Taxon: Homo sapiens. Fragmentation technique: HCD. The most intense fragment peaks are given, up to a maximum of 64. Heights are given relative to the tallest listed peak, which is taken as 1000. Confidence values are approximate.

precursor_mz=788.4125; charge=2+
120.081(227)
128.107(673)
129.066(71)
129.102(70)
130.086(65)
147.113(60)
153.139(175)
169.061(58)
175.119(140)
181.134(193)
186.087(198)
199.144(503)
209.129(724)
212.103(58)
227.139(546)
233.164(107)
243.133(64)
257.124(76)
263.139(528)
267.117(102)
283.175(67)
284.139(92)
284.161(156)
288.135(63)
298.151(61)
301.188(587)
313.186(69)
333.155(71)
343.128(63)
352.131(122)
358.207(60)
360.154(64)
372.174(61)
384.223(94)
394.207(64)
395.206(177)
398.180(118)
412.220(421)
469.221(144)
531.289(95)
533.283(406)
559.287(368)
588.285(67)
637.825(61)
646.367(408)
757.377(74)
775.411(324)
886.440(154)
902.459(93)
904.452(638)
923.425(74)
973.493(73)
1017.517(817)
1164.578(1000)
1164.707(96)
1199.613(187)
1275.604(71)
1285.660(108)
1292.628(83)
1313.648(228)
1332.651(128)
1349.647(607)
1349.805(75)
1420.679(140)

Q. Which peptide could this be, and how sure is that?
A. [+42.0106]-LAGQFLEELRNPF
Confidence: 99%

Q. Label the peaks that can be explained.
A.
- y2, 263.139
- y4, 533.283
- y5, 646.367
- y6, 775.411
- y7, 904.452
- b2, 227.139
- b3, 284.161
- b4, 412.220
- b5, 559.287
- y3-NH3, 360.154
- y7-H2O, 886.440
- y10-H2O(2+), 637.825
- y11-NH3, 1332.651
- b2-H2O, 209.129
- b4-H2O, 394.207
- a1, 128.107
- a2, 199.144
- a4, 384.223
- int(AG), 129.066
- int(GQ), 186.087
- int(NP), 212.103
- int(LE), 243.133
- int(AGQ), 257.124
- int(GQF), 333.155
- int(LEE), 372.174
- imm(F), 120.081

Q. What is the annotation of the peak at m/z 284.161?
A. m/z 284.161 = b3; the first 3 residues (LAG), charge 1+.

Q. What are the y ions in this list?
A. y2, y4, y5, y6 and y7.